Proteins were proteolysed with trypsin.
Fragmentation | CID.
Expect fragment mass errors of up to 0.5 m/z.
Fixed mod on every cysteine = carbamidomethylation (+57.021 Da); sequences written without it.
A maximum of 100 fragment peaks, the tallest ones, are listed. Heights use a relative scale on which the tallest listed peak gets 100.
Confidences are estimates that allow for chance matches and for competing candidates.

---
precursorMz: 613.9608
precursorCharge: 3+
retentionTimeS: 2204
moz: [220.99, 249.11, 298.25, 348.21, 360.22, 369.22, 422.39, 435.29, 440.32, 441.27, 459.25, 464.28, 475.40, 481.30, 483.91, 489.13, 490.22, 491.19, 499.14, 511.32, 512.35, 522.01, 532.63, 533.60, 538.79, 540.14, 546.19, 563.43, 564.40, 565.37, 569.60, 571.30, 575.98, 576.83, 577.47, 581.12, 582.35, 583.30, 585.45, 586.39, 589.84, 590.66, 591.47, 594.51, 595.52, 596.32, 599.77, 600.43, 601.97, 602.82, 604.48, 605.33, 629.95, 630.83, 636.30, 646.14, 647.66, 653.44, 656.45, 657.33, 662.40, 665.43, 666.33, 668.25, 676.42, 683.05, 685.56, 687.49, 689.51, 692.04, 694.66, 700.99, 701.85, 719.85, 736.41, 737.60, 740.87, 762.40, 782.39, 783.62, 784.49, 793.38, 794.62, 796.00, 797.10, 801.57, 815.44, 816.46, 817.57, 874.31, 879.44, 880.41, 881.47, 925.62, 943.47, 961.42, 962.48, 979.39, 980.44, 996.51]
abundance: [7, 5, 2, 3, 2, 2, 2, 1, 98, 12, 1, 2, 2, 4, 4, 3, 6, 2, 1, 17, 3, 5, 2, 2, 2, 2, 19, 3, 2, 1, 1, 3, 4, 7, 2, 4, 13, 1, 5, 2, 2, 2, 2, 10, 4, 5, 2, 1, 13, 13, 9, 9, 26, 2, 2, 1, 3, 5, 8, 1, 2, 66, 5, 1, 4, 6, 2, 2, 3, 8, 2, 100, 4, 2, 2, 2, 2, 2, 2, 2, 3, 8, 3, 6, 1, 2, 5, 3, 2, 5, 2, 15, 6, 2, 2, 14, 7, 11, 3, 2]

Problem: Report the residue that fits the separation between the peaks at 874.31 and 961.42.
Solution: A gap of 87.11 fits serine (S), residue mass 87.03.

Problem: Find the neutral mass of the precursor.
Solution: Multiplying (m/z − 1.00728) by 3 gives a neutral mass of 1838.861 Da.

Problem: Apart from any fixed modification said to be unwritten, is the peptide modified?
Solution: Yes. Modification list: acetylation on the N-terminus.

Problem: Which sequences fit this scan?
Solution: (ac)-STEEQKESPEAAAPAPR
How sure: 99%

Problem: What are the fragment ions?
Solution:
mz,ion
440.32,y4+
511.32,y5+
582.35,y6+
653.44,y7+
782.39,y8+
879.44,y9+
483.91,y10++
676.42,y13++
489.13,b4+
874.31,b7+
961.42,b8+
594.51,b10++
629.95,b11++
665.43,b12++
700.99,b13++
441.27,y4+ M+1
512.35,y5+ M+1
583.30,y6+ M+1
962.48,b8+ M+1